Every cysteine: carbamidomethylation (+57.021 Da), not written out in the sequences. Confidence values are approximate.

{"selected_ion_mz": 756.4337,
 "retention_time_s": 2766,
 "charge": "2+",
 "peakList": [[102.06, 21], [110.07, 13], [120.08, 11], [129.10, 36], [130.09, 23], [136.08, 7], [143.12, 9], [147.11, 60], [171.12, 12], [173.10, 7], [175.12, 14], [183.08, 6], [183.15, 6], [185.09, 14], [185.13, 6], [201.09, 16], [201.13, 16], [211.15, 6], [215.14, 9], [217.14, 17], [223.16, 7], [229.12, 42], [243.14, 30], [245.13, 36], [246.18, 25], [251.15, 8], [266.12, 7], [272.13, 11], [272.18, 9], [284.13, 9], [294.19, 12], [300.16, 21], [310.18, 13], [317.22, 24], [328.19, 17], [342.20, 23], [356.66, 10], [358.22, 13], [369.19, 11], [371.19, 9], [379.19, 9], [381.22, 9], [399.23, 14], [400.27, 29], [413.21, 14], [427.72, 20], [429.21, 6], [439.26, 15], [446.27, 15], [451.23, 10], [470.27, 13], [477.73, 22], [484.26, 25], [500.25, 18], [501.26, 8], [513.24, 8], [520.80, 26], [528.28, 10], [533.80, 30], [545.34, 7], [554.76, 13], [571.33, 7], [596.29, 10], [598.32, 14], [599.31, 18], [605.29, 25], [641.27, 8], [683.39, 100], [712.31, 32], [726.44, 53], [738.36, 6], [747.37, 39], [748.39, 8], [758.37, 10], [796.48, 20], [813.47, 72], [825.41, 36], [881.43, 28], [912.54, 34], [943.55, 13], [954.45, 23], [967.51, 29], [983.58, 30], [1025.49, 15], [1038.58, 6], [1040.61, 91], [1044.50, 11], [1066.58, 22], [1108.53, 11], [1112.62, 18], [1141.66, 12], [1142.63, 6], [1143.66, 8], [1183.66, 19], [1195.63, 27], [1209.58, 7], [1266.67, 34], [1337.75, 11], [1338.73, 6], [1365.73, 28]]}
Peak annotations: 102.06: imm(E) | 129.10: y1-H2O | 130.09: y1-NH3 | 136.08: imm(Y) | 147.11: y1 | 185.09: a2 | 246.18: y2 | 300.16: internal-VEA | 317.22: y3 | 369.19: b3 | 379.19: b6++ | 399.23: internal-VEAV | 427.72: b7++ | 439.26: internal-PLVE | 446.27: y4 | 484.26: b8++ | 533.80: b9++ | 545.34: y5 | 598.32: b10++ | 967.51: b8 | 1038.58: a9 | 1066.58: b9 | 1143.66: y10 | 1195.63: b10 | 1266.67: b11 | 1337.75: a12 | 1365.73: b12
Ranking:
1. (pyro)-QTRPYQPLVEAVK (90%)
Modified residues: cyclisation to pyroglutamate on the N-terminus
Theoretical neutral mass: 1510.8144 Da
Matched intensity: 29%
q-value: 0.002
Source protein: Alpha-acetolactate decarboxylase (budA, A0A1D2KW41)
Position in protein: 135-147
Taxon: Brochothrix thermosphacta
Neutral mass: 1510.853 Da
Residues the ladder does not order: Q1-R3, P4-Q6
Probably mixed in: HLM(ox)NEALEATTPFLPADKPR (3+, m/z 756.40): 175.12: y1 | 251.15: b2 | 272.18: y2 | 400.27: y3 | 683.39: y6 | 712.31: b6 | 796.48: y7 | 825.41: b7 | 943.55: y8 | 954.45: b8 | 1025.49: b9 | 1040.61: y9 | 1141.66: y10

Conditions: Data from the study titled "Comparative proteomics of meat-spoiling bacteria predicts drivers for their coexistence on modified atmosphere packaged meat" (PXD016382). Experimental condition: material: bacterial cells; medium: meat simulation medium; time: exponential growth phase. For digestion, trypsin was used. Acquired on Q Exactive HF-X with HCD.